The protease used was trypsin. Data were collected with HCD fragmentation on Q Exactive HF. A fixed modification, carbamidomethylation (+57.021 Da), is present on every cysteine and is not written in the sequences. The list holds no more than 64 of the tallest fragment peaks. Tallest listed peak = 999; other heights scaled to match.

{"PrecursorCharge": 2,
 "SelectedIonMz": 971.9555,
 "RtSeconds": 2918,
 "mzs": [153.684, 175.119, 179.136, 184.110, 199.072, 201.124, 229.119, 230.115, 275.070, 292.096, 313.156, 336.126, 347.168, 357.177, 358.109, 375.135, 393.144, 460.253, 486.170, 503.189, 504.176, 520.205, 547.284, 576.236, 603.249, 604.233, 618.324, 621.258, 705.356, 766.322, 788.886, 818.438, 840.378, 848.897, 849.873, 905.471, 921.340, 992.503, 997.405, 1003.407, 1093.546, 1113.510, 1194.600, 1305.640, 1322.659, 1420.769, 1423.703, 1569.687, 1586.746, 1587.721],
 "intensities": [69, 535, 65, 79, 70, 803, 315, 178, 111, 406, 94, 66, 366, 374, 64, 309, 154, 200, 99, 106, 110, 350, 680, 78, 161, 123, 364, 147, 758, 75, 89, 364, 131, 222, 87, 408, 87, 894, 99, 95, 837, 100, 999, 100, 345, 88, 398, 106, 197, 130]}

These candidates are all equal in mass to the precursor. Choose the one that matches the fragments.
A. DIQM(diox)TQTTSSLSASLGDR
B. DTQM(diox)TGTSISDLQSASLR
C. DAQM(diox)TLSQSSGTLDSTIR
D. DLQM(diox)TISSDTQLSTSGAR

A, which is DIQM(diox)TQTTSSLSASLGDR. Ion types: b and y; matched: 18 for A, 1 for B, 1 for C and 8 for D.

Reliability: 0.90
Peaks accounted for: 1194.600 is y12; 992.503 is y10; 1093.546 is y11; 201.124 is a2; 705.356 is y7; 547.284 is y5; 175.119 is y1; 905.471 is y9; 292.096 is QM(diox) internal; 1423.703 is y14; 357.177 is b3; 347.168 is y3; 618.324 is y6; 818.438 is y8; 520.205 is b4; 1322.659 is y13; 229.119 is b2; 375.135 is QM(diox)T-H2O internal; 848.897 is y16-H2O^2; 460.253 is y4; 1586.746 is y15; 230.115 is TQ internal; 603.249 is b5-H2O; 393.144 is QM(diox)T internal; 621.258 is b5; 604.233 is b5-NH3; 1305.640 is y13-NH3